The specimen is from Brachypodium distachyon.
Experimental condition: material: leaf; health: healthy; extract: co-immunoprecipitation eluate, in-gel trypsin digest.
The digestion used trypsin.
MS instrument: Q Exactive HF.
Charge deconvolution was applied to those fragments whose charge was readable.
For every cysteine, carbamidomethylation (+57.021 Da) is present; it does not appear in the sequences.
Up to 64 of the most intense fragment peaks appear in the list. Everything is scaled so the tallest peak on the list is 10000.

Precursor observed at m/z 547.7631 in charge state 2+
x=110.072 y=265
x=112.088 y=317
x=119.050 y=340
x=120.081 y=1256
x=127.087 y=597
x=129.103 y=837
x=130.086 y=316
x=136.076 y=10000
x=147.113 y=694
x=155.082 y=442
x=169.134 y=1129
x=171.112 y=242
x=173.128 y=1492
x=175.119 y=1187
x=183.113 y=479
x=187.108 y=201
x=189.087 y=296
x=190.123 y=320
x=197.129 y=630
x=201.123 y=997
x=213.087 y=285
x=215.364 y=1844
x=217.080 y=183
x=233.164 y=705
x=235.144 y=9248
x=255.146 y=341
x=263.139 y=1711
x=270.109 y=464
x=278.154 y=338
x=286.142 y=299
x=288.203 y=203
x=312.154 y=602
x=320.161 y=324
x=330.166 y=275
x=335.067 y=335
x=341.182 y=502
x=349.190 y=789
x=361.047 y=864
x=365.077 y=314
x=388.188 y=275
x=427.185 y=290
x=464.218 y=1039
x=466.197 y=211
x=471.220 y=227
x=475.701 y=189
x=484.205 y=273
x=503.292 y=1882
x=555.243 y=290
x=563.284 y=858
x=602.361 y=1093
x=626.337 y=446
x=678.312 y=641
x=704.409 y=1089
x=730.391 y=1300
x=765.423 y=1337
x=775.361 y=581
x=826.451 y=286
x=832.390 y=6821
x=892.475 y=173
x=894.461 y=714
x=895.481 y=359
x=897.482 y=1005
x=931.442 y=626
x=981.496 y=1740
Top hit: YVGPDVDAMK
Probability: 99%
Formula: C48H75N11O16S; Mass error: +0.2 ppm; Matched intensity: 57%; Residues the ladder does not order: Y1-V2
What each peak is: 127.087 [internal-GP-CO], 129.103 [y1-H2O], 130.086 [y1-NH3], 136.076 [immonium Y], 147.113 [y1], 155.082 [internal-GP], 213.087 [internal-PD], 235.144 [a2], 263.139 [b2], 270.109 [internal-GPD], 278.154 [y2], 286.142 [internal-VDA], 312.154 [internal-PDV], 320.161 [b3], 349.190 [y3], 388.188 [y7^2], 427.185 [internal-PDVD], 464.218 [y4], 563.284 [y5], 678.312 [y6], 775.361 [y7], 832.390 [y8]